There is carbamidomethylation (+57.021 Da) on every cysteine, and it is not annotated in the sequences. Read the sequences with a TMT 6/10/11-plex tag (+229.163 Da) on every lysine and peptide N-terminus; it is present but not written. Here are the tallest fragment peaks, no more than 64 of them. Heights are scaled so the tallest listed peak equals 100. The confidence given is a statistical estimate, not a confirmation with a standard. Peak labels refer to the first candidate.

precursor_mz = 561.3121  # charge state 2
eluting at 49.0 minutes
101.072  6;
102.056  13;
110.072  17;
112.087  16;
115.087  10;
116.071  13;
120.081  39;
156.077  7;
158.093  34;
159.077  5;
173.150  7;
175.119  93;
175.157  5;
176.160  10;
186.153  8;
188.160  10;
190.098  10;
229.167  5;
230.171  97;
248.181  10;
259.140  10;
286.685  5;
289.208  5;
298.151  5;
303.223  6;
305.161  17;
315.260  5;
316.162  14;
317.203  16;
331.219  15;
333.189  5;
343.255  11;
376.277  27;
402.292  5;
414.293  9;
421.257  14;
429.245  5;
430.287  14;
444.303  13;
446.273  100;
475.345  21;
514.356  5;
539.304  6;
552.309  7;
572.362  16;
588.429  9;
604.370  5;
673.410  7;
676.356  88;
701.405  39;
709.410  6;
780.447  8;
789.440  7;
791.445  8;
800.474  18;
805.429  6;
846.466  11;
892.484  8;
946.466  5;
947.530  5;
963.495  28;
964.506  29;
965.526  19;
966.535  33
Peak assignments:
ion	m/z
imm(R-NH3)	112.087
y1-NH3	158.093
y1	175.119
intact tag	230.171
y2-NH3	259.140
a1	289.208
y3-NH3	316.162
b1	317.203
y3	333.189
a2	402.292
y4-NH3	429.245
b2	430.287
y4	446.273
precursor-H2O++	552.309
b4	676.356
b5	789.440
y7	805.429
b6	846.466
ID: SLMDIGTR [99%]
Formula: C44[13C]4H85N12[15N]O15S | Calculated mass: 1120.6113 Da | Precursor mass error: -1.5 ppm | Bonds covered: 6 of 7 | Species: Oreochromis niloticus | Measured neutral mass: 1120.610 Da
Probable co-eluting peptide: TIQEVFR [z=2] - y3 421.257, b2 444.303, b3 572.362, b4 701.405, y6 791.445, b5 800.474

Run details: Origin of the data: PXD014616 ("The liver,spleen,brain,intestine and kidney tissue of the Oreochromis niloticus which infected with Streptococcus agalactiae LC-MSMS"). The sample comes from Oreochromis niloticus niloticus. The sample: fraction: 5. The peptides come from proteins digested with trypsin. MS/MS on Q Exactive, fragmentation by HCD.